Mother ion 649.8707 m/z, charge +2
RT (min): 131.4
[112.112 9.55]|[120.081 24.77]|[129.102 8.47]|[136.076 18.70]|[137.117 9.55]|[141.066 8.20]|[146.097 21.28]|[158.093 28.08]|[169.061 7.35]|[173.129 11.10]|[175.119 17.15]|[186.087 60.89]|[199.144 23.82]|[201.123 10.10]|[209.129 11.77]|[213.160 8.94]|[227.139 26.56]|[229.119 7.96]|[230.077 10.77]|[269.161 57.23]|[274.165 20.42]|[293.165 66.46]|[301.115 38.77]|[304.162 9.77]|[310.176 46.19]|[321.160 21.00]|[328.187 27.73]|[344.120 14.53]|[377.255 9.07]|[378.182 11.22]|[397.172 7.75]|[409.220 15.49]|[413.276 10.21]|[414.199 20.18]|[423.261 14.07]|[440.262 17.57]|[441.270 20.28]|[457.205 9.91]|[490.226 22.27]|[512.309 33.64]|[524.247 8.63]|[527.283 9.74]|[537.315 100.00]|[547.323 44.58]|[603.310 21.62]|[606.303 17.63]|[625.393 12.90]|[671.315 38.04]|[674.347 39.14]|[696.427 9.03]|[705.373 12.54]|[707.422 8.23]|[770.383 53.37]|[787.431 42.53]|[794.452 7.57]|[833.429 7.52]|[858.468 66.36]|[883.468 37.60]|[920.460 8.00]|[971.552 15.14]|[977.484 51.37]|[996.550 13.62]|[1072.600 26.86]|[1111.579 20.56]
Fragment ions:
112.112,a1
158.093,y1-NH3
175.119,y1
199.144,a2
209.129,b2-H2O
227.139,b2
304.162,y2
310.176,b3-H2O
328.187,b3
413.276,a4
423.261,b4-H2O
441.270,b4
490.226,y4
512.309,b5
603.310,y5
625.393,b6
674.347,y6
696.427,b7
787.431,y7
858.468,y8
971.552,y9
1072.600,y10
Candidates: {"[Delta:H(2)C(2)]-LSTIALALGEER": "strong"}
Mods: an acetaldehyde adduct on the N-terminus
Precursor error: +2.1 ppm
Backbone bonds with an ion: 9 of 11
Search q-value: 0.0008
Neutral mass: 1297.727 Da
Stretches of unproven order: L1-S2, G9-E10

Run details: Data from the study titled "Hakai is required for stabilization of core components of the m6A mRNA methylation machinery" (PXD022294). Species: Drosophila melanogaster. Sample details: strain: S2R+; material: cells; silac mix: Hakai knockdown (heavy) vs lacZ control knockdown (light), forward. The digesting enzyme was trypsin. Tandem mass spectra were obtained on Q Exactive Plus by means of HCD fragmentation.